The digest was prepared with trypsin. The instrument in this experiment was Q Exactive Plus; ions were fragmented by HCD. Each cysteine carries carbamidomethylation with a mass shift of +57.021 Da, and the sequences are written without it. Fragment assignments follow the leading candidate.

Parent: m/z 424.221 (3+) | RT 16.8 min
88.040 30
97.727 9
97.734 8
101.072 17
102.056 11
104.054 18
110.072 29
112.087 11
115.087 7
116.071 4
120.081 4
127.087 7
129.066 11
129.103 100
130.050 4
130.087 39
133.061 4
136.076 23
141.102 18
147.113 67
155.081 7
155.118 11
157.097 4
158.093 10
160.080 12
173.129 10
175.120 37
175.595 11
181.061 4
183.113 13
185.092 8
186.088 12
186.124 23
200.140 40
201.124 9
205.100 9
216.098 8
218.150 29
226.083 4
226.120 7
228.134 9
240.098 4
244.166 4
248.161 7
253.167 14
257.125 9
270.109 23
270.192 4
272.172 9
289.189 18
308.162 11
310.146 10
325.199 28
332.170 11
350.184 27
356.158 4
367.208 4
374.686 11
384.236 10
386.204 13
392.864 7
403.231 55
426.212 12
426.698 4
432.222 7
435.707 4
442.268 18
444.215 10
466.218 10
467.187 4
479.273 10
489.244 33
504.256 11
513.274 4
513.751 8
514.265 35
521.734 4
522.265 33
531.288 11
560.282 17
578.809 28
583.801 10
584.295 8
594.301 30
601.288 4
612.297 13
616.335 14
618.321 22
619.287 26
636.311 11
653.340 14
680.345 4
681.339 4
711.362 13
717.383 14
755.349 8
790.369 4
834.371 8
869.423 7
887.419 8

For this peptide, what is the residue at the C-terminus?
Residue: lysine (K).

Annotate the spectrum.
y1 147.113 | y2 218.150 | y3 289.189 | y4 403.231 | y5 531.288 | y6 618.321 | y8 790.369 | y9 887.419 | y9++ 444.215 | y10++ 522.265 | y11++ 578.809 | b2 228.134 | b3 384.236 | b6 653.340 | y1-H2O 129.103 | y1-NH3 130.087 | y2-NH3 201.124 | y4-NH3 386.204 | y5-NH3 514.265 | y10-NH3++ 513.751 | b3-NH3 367.208 | b6-NH3 636.311 | a2 200.140 | NAA internal 257.125 | PGD internal 270.109 | RPGD internal 426.212 | immonium D 88.040 | immonium Q 101.072 | immonium R-NH3 112.087

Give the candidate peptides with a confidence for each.
  NLRPGDSQNAAK (99%)

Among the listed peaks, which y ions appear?
y1, y2, y3, y4, y5, y6, y8, y9, y10 and y11.

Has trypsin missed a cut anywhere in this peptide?
Count: 0.

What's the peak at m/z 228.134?
m/z 228.134 is assigned as b2, that is, the first 2 residues (NL), charge 1+.

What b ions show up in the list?
b2, b3 and b6.